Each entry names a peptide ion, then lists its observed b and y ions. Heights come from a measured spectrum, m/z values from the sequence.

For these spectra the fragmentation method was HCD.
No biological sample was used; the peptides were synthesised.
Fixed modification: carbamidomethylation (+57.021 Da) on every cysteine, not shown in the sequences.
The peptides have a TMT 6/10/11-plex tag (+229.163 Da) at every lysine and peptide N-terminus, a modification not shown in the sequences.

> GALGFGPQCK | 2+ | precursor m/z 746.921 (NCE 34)
    287.192|300 [b1]
    358.229|760 [b2]
    376.276|480 [y1]
    409.723|50 [y5^2]
    471.313|680 [b3]
    483.257|40 [y6^2]
    528.334|640 [b4]
    536.306|430 [y2]
    568.310|60 [y8^2]
    664.365|70 [y3]
    675.403|540 [b5]
    732.424|550 [b6]
    761.418|580 [y4]
    818.439|1000 [y5]
    957.536|190 [b8]
    965.508|280 [y6]
    1022.529|630 [y7]
    1117.566|90 [b9]
    1135.613|350 [y8]
    1206.650|90 [y9]

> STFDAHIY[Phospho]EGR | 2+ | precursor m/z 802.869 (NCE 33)
    175.119|210 [y1]
    232.140|430 [y2]
    317.202|200 [b1]
    361.183|70 [y3]
    418.250|140 [b2]
    444.724|160 [b6^2]
    501.266|50 [b7^2]
    565.318|90 [b3]
    604.213|170 [y4]
    622.781|120 [b8^2]
    644.772|30 [y10^2]
    680.345|1000 [b4]
    687.302|100 [b9^2]
    715.813|70 [b10^2]
    717.297|130 [y5]
    751.382|210 [b5]
    854.356|170 [y6]
    888.441|270 [b6]
    925.393|780 [y7]
    1001.525|120 [b7]
    1040.420|90 [y8]
    1187.488|70 [y9]
    1244.555|50 [b8]
    1288.536|80 [y10]
    1373.598|90 [b9]
    1430.619|80 [b10]

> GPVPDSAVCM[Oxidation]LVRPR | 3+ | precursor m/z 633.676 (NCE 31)
    175.119|490 [y1]
    272.172|390 [y2]
    287.192|210 [b1]
    320.716|40 [y5^2]
    394.234|50 [y6^2]
    428.273|70 [y3]
    474.249|60 [y7^2]
    483.313|630 [b3]
    527.341|60 [y4]
    580.366|210 [b4]
    602.818|850 [y10^2]
    640.425|70 [y5]
    695.393|1000 [b5]
    708.858|110 [y12^2]
    782.425|430 [b6]
    787.461|140 [y6]
    806.919|210 [y14^2]
    814.429|350 [b13^2]
    853.462|710 [b7]
    862.955|180 [b14^2]
    947.491|110 [y7]
    952.530|310 [b8]
    1112.561|120 [b9]